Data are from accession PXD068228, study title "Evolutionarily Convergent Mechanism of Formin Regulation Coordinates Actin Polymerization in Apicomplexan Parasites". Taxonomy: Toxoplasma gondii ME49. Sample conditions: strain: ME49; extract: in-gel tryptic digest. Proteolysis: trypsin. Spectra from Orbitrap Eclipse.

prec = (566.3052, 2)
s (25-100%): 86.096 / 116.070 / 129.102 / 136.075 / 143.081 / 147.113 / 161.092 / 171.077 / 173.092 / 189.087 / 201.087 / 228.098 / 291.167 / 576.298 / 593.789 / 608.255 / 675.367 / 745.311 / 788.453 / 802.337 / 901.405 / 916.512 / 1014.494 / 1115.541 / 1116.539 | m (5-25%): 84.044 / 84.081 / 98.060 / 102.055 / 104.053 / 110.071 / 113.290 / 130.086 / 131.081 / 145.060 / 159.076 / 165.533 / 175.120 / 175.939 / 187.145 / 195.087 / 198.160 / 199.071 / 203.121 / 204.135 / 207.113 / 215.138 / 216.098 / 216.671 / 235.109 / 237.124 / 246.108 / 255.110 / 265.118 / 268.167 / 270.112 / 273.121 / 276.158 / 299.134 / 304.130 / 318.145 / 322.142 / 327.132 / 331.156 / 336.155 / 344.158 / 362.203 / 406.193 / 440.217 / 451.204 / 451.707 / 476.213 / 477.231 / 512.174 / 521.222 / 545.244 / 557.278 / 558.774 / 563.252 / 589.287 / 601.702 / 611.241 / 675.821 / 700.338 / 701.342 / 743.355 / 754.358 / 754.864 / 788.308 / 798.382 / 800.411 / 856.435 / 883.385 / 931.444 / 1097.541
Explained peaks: 147.113 is y1 | 204.135 is y2 | 291.167 is y3 | 362.203 is y4 | 477.231 is y5 | 576.298 is y6 | 675.367 is y7 | 788.453 is y8 | 916.512 is y10 | 216.098 is b2 | 273.121 is b3 | 344.158 is b4 | 129.102 is y1-H2O | 130.086 is y1-NH3 | 199.071 is b2-NH3 | 255.110 is b3-H2O | 327.132 is b4-NH3 | 440.217 is b5-NH3 | 84.081 is immonium K-NH3 | 86.096 is immonium L/I
Top candidate: TNGALVVDASGK, 0.99
Modifications: none
Theoretical neutral mass: 1130.5932 Da
Error: +2.4 ppm
Share of listed intensity explained: 24%
Backbone bonds with an ion: 10 of 11
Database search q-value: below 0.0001
From protein: ER membrane protein complex subunit 1 (TGME49_205740, S8F8Q7)
Position in protein: 897-908
Residues whose order the peaks leave open: T1-N2
Probable co-eluting peptide: TSGTYATIVGHSDDGSK, 3+, precursor 565.93. Ions: 189.087 is b2 | 246.108 is b3 | 406.193 is y4 | 521.222 is y5 | 608.255 is y6 | 745.311 is y7 | 802.337 is y8 | 901.405 is y9 | 1115.541 is y11